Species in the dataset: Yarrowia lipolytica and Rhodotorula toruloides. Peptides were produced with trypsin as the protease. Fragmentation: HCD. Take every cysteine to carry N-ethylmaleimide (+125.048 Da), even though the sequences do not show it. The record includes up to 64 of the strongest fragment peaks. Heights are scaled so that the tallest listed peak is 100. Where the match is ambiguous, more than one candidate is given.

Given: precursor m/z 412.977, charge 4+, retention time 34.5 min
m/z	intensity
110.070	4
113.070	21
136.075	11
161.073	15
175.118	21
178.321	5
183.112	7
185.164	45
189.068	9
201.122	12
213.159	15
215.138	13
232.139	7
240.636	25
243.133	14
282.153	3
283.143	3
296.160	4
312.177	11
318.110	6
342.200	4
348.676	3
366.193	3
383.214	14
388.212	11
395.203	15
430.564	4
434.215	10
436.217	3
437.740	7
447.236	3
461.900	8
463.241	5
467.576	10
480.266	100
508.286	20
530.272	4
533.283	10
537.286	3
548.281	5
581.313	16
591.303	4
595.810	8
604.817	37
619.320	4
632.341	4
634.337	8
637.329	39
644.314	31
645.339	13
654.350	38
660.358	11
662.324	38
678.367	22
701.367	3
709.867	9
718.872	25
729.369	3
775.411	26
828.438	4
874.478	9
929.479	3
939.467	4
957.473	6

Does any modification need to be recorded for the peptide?
No, none to report.

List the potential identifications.
VLEVYRNPPTPAHR
Est. probability: 99%
Could also be: none found

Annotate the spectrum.
- y4, 480.266
- a2, 185.164
- y11++, 654.350
- y10++, 604.817
- y7, 775.411
- y12++, 718.872
- y4++, 240.636
- y6, 678.367
- y1, 175.118
- y5, 581.313
- b2, 213.159
- y3, 383.214
- internal LE, 243.133
- internal LE-CO, 215.138
- y11-H2O++, 645.339
- y7++, 388.212
- immonium Y, 136.075
- y6-H2O, 660.358
- y2, 312.177
- internal VYRN, 533.283
- internal YRN, 434.215
- y12-H2O++, 709.867
- b7, 874.478
- y10-H2O++, 595.810
- b7++, 437.740
- y4-NH3, 463.241
- internal EVYR, 548.281
- b3, 342.200
- immonium H, 110.070
- internal PPT, 296.160
- y5-H2O++, 282.153
- b13-NH3++, 729.369
Probable co-eluting peptide: GMELYGR, 2+, precursor 413.20. Ions: b2 189.068, y2 232.139, b3 318.110, y3 395.203, y4 508.286, y5 637.329